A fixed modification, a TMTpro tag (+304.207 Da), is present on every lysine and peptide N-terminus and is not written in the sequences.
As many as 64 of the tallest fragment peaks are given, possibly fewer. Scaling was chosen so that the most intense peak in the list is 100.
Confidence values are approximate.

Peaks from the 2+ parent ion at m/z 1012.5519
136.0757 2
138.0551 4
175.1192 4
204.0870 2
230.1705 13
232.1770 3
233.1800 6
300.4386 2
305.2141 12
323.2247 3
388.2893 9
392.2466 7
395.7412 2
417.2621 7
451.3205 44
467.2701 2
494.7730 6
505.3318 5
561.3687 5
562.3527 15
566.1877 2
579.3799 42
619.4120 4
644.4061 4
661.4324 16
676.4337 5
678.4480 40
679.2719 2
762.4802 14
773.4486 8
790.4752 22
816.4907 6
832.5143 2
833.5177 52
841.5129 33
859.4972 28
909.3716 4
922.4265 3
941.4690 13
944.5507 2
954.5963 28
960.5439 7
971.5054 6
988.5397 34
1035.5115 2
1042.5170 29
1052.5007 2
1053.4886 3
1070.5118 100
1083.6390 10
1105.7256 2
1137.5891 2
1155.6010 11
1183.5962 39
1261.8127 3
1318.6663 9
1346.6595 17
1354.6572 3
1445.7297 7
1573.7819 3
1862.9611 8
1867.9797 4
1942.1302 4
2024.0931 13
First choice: MEDQNIIQ[Deamidated]APQK
Match confidence: 0.30
Next best: PRVSDSESEGPQK (0.05); something else (0.65)
Different peptides fit this precursor.
Annotated peaks, taking the likeliest candidate: 451.3205 = y1 | 579.3799 = y2 | 562.3527 = y2-NH3 | 2024.0931 = precursor | 305.2141 = tag ion | 1445.7297 = b10 | 676.4337 = y3 | 561.3687 = y2-H2O | 1573.7819 = b11 | 922.4265 = b5 | 1035.5115 = b6

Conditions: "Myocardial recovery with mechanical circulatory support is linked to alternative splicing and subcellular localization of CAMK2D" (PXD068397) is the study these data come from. The sample was obtained from Homo sapiens. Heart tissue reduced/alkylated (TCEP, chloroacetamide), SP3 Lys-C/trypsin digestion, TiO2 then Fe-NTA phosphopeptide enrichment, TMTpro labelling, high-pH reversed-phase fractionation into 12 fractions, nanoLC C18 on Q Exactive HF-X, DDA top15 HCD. Protein cleavage by trypsin. Spectra from Q Exactive HF-X. Where isotope peaks gave a fragment's charge, it was converted to its singly charged m/z.